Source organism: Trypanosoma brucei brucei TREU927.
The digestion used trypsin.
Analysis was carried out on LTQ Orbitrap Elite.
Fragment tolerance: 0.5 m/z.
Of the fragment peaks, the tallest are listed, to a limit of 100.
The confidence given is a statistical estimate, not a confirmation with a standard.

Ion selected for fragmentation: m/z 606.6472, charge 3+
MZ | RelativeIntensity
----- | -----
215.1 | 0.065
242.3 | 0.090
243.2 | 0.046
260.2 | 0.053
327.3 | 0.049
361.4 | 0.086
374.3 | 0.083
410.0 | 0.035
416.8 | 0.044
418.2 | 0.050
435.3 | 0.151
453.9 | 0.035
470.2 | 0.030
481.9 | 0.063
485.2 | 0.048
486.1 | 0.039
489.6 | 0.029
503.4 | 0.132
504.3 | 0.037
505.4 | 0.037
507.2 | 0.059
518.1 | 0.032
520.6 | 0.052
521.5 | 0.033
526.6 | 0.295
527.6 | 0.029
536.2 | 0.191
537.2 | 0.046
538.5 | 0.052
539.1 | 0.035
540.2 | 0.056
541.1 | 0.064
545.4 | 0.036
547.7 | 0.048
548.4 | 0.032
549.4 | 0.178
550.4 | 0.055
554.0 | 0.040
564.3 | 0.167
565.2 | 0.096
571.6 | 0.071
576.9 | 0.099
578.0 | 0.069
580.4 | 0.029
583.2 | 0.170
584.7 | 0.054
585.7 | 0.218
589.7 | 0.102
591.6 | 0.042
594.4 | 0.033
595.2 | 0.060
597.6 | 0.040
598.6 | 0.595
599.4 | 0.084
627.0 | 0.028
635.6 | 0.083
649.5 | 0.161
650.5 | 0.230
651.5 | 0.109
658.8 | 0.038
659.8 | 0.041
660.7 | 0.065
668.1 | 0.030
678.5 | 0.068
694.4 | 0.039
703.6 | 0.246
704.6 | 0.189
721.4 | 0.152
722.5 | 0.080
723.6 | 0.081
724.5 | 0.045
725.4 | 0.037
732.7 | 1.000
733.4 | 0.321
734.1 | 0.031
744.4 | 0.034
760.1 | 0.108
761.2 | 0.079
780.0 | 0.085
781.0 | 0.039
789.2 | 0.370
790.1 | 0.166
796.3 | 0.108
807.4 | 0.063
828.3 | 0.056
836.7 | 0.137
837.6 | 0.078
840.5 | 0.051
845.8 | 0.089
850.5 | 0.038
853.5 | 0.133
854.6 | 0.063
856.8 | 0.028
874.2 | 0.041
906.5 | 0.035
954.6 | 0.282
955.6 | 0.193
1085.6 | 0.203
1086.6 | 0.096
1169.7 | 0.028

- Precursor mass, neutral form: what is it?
  The neutral mass is 1816.920 Da, from (m/z − 1.00728) × 3.

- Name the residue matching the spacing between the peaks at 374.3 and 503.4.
  Spacing 129.1 -> glutamate (E), residue mass 129.0.

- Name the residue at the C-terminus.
  K (lysine).

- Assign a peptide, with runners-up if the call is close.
  AGLLGHYQQEAFEARK, almost certain, 99%

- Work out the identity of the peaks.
  242.3 [b3]; 361.4 [y6 2+]; 374.3 [y3]; 503.4 [y4]; 504.3 [y4 13C]; 526.6 [y13 3+]; 549.4 [b6 or b10 2+]; 554.0 [y9 2+]; 564.3 [y14 3+]; 583.2 [y15 3+]; 635.6 [y10 2+]; 649.5 [b12-H2O 2+]; 650.5 [y5]; 651.5 [y5 13C]; 694.4 [b7-H2O]; 721.4 [y6]; 722.5 [y6 13C]; 732.7 [y12 2+]; 780.0 [y13-H2O 2+]; 789.2 [y13 2+]; 836.7 [b15 2+ or y14-H2O 2+]; 840.5 [b8]; 845.8 [y14 2+]; 850.5 [y7]; 874.2 [y15 2+]